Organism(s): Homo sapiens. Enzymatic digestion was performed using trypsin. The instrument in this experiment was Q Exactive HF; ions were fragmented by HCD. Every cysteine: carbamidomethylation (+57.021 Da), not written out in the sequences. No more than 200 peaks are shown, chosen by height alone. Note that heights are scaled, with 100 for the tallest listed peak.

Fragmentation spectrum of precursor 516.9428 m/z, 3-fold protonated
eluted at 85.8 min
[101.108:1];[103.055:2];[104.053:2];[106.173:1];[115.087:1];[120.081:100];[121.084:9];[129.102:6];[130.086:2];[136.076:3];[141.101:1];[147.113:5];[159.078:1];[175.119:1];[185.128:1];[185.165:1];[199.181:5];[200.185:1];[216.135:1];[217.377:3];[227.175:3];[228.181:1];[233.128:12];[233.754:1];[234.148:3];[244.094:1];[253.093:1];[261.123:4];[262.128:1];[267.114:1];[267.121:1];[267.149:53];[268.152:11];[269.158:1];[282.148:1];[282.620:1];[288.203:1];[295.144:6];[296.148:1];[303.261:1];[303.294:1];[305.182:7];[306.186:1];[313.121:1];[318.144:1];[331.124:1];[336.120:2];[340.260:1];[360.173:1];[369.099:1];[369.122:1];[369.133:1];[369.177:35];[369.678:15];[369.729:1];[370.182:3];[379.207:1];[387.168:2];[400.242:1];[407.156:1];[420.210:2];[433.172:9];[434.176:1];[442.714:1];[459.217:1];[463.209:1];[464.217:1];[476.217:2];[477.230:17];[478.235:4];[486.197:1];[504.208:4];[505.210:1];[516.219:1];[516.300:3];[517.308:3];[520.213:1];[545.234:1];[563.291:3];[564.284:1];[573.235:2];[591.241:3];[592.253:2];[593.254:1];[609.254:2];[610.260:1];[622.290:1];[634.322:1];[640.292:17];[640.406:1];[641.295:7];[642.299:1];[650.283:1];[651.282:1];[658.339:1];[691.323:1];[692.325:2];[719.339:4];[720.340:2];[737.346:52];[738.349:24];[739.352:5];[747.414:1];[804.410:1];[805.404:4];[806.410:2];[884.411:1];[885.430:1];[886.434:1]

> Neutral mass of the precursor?
1547.807 Da; that is (m/z − 1.00728) times 3.

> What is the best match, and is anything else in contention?
LYIKFFPYGDASK
Probability correct: 99%

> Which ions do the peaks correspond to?
147.113	y1
305.182	y3
420.210	y4
477.230	y5
640.292	y6
737.346	y7
369.177	y7²⁺
884.411	y8
442.714	y8²⁺
658.339	b11²⁺
129.102	y1-H2O
130.086	y1-NH3
216.135	y2-H2O
459.217	y5-H2O
719.339	y7-H2O
360.173	y7-H2O²⁺
159.078	AS internal
233.128	PY-CO internal
244.094	GDA internal
261.123	PY internal
267.149	FF-CO internal
295.144	FF internal
318.144	PYG internal
331.124	GDAS internal
336.120	YGD internal
407.156	YGDA internal
433.172	PYGD internal
504.208	PYGDA internal
591.241	PYGDAS internal
101.108	Imm-K
120.081	Imm-F
136.076	Imm-Y
121.084	Imm-F isotope
262.128	PY internal isotope
268.152	FF-CO internal isotope
269.158	FF-CO internal 2nd isotope
296.148	FF internal isotope
306.186	y3 isotope
369.678	y7²⁺ isotope
370.182	y7²⁺ 2nd isotope
434.176	PYGD internal isotope
478.235	y5 isotope
505.210	PYGDA internal isotope
641.295	y6 isotope
642.299	y6 2nd isotope
720.340	y7-H2O isotope
738.349	y7 isotope
739.352	y7 2nd isotope

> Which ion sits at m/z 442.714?
That peak, m/z 442.714, is y8²⁺: the last 8 residues (FPYGDASK), charge 2+.